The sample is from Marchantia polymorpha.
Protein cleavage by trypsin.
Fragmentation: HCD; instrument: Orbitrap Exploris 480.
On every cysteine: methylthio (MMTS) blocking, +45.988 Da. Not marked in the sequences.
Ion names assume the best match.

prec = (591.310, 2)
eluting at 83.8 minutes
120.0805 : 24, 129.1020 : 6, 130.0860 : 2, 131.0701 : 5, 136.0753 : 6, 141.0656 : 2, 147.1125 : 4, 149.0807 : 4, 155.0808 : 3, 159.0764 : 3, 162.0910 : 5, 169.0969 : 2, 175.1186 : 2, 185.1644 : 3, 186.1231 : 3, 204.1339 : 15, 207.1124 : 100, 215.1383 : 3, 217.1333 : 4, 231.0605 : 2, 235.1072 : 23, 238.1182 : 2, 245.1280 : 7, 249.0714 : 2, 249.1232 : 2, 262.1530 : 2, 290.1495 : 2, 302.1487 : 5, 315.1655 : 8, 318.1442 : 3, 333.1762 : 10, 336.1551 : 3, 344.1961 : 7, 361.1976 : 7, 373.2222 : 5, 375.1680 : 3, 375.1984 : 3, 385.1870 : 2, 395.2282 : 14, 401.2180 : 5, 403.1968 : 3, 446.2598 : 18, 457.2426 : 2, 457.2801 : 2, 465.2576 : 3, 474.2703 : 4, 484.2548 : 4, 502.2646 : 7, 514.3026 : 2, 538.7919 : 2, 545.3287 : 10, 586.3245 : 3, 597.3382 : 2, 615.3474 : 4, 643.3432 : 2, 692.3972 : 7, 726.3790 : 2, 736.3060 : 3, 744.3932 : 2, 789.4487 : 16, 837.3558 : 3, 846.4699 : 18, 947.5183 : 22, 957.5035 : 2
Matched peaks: 120.08 = imm F, 129.10 = y1-18, 130.09 = y1-17, 141.07 = int TG-18, 147.11 = y1, 155.08 = int GP, 159.08 = int TG, 186.12 = y2-18, 204.13 = y2, 207.11 = a2, 217.13 = int PF-28, 235.11 = b2, 245.13 = int PF, 249.12 = int FT, 302.15 = int GPF, 315.17 = y3-18, 318.14 = b3-18, 333.18 = y3, 336.16 = b3, 344.20 = int PFV, 375.17 = b4-18, 395.23 = y7(2+), 401.22 = int GPFV, 403.20 = int FTGP, 446.26 = y4, 457.28 = int PFVI, 465.26 = y9-18(2+), 538.79 = y10-18(2+), 545.33 = y5, 586.32 = int PFVIE, 643.34 = int PFVIEG, 692.40 = y6, 789.45 = y7, 846.47 = y8, 947.52 = y9
Candidate sequences: {"SFTGPFVIEGK": "very strong"}
Modified residues: none; Explained intensity: 80%; Backbone bonds with an ion: 9 of 10; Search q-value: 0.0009; Observed mass: 1180.605 Da